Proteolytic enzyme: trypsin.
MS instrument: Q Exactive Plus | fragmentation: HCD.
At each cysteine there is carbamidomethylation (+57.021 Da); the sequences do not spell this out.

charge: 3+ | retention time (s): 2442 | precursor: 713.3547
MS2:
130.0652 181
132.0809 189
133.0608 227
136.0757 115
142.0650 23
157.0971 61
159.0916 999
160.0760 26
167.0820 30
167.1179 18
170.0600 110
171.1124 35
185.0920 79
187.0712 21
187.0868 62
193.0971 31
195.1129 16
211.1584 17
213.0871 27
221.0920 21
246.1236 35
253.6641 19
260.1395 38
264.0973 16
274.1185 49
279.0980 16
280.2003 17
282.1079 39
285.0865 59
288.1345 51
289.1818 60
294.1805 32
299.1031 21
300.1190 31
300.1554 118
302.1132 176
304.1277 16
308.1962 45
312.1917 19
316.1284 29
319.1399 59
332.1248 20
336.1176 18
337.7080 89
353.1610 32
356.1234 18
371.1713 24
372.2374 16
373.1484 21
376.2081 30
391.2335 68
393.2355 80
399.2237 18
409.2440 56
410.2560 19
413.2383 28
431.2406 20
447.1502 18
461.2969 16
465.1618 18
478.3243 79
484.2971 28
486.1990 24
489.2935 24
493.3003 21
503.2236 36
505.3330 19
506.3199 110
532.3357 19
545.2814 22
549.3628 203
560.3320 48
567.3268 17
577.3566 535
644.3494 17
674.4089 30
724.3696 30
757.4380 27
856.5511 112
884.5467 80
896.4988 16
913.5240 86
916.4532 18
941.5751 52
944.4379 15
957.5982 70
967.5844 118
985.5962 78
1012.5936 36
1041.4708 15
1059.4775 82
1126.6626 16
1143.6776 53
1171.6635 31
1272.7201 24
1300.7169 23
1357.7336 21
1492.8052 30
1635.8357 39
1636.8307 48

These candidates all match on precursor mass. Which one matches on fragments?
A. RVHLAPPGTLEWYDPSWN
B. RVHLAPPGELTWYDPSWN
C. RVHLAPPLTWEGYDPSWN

C

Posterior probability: 0.99
Matched peaks:
y1	133.06
y2	319.14
y4	503.22
b3	393.24
b4	506.32
b4^2	253.66
b5	577.36
b5^2	289.18
b6	674.41
b6^2	337.71
b8	884.55
b9	985.60
b9^2	493.30
b10	1171.66
b11	1300.72
b12	1357.73
b14	1635.84
y2-NH3	302.11
y4-NH3	486.20
b3-NH3	376.21
b4-NH3	489.29
b5-NH3	560.33
b9-H2O	967.58
b9-H2O^2	484.30
a4	478.32
a5	549.36
a8	856.55
a9	957.60
a10	1143.68
a11	1272.72
PS-CO internal	157.10
PS-H2O internal	167.08
PP-CO internal	167.12
PS internal	185.09
EG internal	187.07
GY-CO internal	193.10
PP internal	195.11
DP internal	213.09
GY internal	221.09
SW-CO internal	246.12
TW-CO internal	260.14
SW internal	274.12
YD internal	279.10
DPS-H2O internal	282.11
TW internal	288.13
DPS internal	300.12
PPL internal	308.20
PLT internal	312.19
WE internal	316.13
GYD internal	336.12
PSW-H2O internal	353.16
PSW internal	371.17
WEG internal	373.15
PPLT internal	409.24
EGYD internal	465.16
PPLTWE internal	724.37
imm Y	136.08
imm W	159.09
b14 13C	1636.83
Likely also present: IGELVGVLVNHFK, charge 2, m/z 712.92; its peaks: b2 171.11, y2 294.18, b3 300.16, b4 413.24, y3 431.24, y4 545.28, y5 644.35, y6 757.44, y8 913.52, y9 1012.59